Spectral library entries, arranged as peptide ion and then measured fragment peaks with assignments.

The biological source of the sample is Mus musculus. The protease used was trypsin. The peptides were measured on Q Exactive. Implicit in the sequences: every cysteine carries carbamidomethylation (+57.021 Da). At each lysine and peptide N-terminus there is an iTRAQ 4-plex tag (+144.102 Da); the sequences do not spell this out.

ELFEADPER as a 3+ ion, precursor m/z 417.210
102.0550 13 E immonium
110.0710 4
120.0810 37 F immonium
130.0500 3
136.0760 3
141.0660 4
145.1080 9 cleaved tag
155.0820 3
158.0930 6 y(1)-NH3
175.1190 55 y(1)
187.0720 3 int AD
199.1080 11 int PE-CO
201.1110 16 y(3)^2+
226.1190 3
227.1030 12 int PE
241.1060 3
244.1290 3
246.1570 15 a(1)
252.0980 2
269.1250 6
274.1520 45 b(1)
286.1510 4 y(2)-H2O
287.1350 5 y(2)-NH3
291.2150 11
304.1620 19 y(2)
314.1460 4
359.2410 7 a(2)
383.2040 5 y(3)-H2O
384.1880 13 y(3)-NH3
387.2360 47 b(2)
400.2440 3
401.2140 100 y(3)
404.2990 2
506.3100 18 a(3)
516.2420 5 y(4)
534.3050 26 b(3)
587.2790 5 y(5)
635.3540 3 a(4)
663.3480 15 b(4)
688.4350 3
ID confidence: secure

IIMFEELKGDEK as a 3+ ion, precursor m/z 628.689
110.0710 42
120.0810 45 F immonium
136.0760 51
145.1080 74 cleaved tag
155.0810 17
175.1190 100
230.1980 20 a(1)
258.1930 41 b(1)
268.1650 18
284.1240 22
291.2150 83 y(1)
318.1450 33
329.2310 18
371.2770 29 b(2)
402.2120 19
402.2460 17 y(2)-H2O
404.2990 21
415.1610 25
420.2580 60 y(2)
426.1860 26
428.2990 35
489.2970 22 y(6)^2+
499.3360 60
502.3180 18 b(3)
515.2950 30
592.3060 39 y(4)
602.4000 29
603.4040 30
611.3130 22
612.4220 18
648.3680 28
691.8750 34 y(9)^2+
741.4640 19
747.4370 18
757.3940 33 y(10)^2+
757.8960 34 y(10)^2+ 13C
813.9370 32 y(11)^2+
862.4610 35
864.5090 17 y(5)
870.4810 19
ID confidence: secure

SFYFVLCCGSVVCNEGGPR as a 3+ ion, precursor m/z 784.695
120.0810 9 F immonium
133.0430 27 C(cam) immonium
145.1090 6 cleaved tag
175.1190 6 y(1)
178.0650 12
218.0590 4 int CG
230.0590 4
232.1410 8 b(1)
255.1450 13 y(2)-NH3
272.1720 6 y(2)
274.1220 5 int LC
275.0810 4 int CN
287.0810 14 int CGS-H2O
291.2150 5
305.0910 6 int CGS
312.1670 6 y(3)-NH3
321.0680 6 int CC
329.1930 5 y(3)
369.1880 6 y(4)-NH3
378.0900 4 int CCG
379.2100 18 b(2)
386.2140 26 y(4)
404.1240 4 int CNE
447.1110 7
514.2790 27 a(3)
515.2570 6 y(5)
542.2740 64 b(3)
629.3000 16 y(6)
661.3470 30 a(4)
689.3420 100 b(4)
760.4160 8 a(5)
772.3050 6 y(7)-NH3
788.4110 71 b(5)
789.3310 47 y(7)
888.4000 58 y(8)
901.4950 16 b(6)
987.4670 18 y(9)
1074.5000 10 y(10)
1131.5220 20 y(11)
1291.5520 10 y(12)
ID confidence: secure